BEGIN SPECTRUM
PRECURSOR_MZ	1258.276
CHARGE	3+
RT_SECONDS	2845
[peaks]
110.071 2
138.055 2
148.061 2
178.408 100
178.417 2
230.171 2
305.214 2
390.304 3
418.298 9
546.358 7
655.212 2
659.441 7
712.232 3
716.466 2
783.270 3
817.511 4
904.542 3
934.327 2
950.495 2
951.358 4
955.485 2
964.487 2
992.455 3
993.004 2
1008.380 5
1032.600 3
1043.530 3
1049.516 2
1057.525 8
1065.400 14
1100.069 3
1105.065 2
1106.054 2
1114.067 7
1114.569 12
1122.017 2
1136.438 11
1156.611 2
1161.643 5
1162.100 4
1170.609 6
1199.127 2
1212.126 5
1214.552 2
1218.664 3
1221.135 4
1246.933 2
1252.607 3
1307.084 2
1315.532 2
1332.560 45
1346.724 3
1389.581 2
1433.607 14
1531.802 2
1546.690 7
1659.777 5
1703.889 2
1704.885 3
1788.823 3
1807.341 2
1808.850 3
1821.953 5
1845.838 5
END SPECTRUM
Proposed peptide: (tmtpro)-LQLGTSQEGQGQTASHGELLTPVAGGPAAGC(cam)C(cam)C(cam)R, 99%
Calculated monoisotopic mass: 3771.8052 Da | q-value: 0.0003 | Source protein: Calcium/calmodulin-dependent protein kinase type 1 (CAMK1, Q14012) | Location: 319-352 | Protein's organism: Homo sapiens | Measured neutral mass: 3771.806 Da
Assignments:
1332.560: y13
1433.607: y14
1065.400: y10
1114.569: b19^2+ iso1
1136.438: y11
418.298: b1
1057.525: b18^2+
546.358: b2
1546.690: y15
1114.067: b19^2+
659.441: b3
1170.609: b20^2+
1845.838: y18
1161.643: b8
1212.126: b21-H2O^2+
1008.380: y9
1659.777: y16
951.358: y8
817.511: b5
1162.100: b20-NH3^2+
1221.135: b21^2+
904.542: b6
712.232: y5
1032.600: b7
1704.885: b14 iso1
1346.724: b10
1252.607: precursor-NH3^3+
783.270: y6
1218.664: b9
1788.823: y17
390.304: a1
964.487: b16^2+
1531.802: b12
305.214: tag ion
955.485: b16-H2O^2+
1315.532: y13-NH3
993.004: b17^2+
110.071: imm H
934.327: y8-NH3
716.466: b4
655.212: y4
1703.889: b14
1105.065: b19-H2O^2+

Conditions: The sample was sourced from Homo sapiens. The sample: strain: HCT116; material: cell lysate; extract: soluble fraction after 48-58 °C heat gradient; multiplexed treatments: water control, O-acetyl-ADP-ribose, ADP-ribose, nicotinamide, NAD, AMP (1 mM each). The digestion used trypsin. Tandem mass spectra were obtained on Orbitrap Fusion Lumos by means of HCD fragmentation.